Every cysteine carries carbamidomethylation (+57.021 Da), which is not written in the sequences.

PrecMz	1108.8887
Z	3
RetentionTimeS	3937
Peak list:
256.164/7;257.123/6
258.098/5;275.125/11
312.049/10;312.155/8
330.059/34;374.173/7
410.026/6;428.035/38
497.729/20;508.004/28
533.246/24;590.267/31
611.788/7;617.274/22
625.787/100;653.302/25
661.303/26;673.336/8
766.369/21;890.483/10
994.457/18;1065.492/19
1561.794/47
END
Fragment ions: y8 890.483, y14 1561.794, b2 275.125, b6 766.369, b8 994.457, b8^2+ 497.729, b9 1065.492, b9^2+ 533.246, b10^2+ 590.267, b11^2+ 625.787, b12^2+ 661.303, b11-NH3^2+ 617.274, int. AAL 256.164, int. ANA 257.123, int. PEF 374.173
Best hit: HHQTYVNNANAALESLPEFANLSAEELITK
ID confidence: 90%
Other possibilities: none in contention
Mods: none
Elemental formula: C146H226N40O49
Calculated mass: 3323.6422 Da
Precursor error: +0.6 ppm
Explained intensity: 69%
Bonds covered: 9 of 29
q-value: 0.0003
Precursor neutral mass: 3323.644 Da

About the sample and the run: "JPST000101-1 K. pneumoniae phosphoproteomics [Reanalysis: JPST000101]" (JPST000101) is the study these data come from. The material is from Klebsiella pneumoniae. Experimental condition: extract: phosphopeptide enrichment. The digestion used trypsin. The instrument used was TripleTOF 5600.